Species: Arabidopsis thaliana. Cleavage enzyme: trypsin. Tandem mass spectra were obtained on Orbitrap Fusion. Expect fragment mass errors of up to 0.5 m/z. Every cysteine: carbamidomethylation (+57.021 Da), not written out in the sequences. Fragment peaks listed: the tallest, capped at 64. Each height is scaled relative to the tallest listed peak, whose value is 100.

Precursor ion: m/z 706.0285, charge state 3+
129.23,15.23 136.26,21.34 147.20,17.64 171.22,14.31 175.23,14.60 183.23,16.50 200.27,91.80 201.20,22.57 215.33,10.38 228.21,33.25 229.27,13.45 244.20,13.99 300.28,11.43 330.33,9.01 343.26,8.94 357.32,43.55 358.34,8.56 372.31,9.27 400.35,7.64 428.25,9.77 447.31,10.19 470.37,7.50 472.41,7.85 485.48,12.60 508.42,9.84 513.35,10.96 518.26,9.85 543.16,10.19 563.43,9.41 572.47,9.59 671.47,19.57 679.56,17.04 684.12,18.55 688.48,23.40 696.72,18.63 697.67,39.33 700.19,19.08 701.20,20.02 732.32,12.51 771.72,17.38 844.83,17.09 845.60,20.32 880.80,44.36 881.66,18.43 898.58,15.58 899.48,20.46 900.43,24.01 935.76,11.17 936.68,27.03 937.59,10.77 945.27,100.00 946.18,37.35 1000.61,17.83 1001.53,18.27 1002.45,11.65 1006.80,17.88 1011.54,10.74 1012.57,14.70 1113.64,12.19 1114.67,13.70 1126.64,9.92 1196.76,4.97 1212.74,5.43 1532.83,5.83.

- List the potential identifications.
  NIEAFQNSVLGNNDKDPLK (prob. 99%)

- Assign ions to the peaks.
  147.20 is y1 | 357.32 is y3 | 1000.61 is y9 | 1113.64 is y10 | 1212.74 is y11 | 771.72 is y14(2+) | 945.27 is y17(2+) | 1001.53 is y18(2+) | 228.21 is b2 | 428.25 is b4 | 129.23 is y1-18 | 200.27 is a2 | 400.35 is a4 | 880.80 is y16(2+) or b16(2+) | 700.19 is prec-18(3+) | 358.34 is y3 isotope

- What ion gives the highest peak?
  m/z 945.27 = y17(2+); the last 17 residues (EAFQNSVLGNNDKDPLK), charge 2+.

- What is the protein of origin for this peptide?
  (thale cress) hypothetical protein (At3g16220, A0A7G2EQP8), residues 53 to 71 (not unique: other genes encoding it, 3).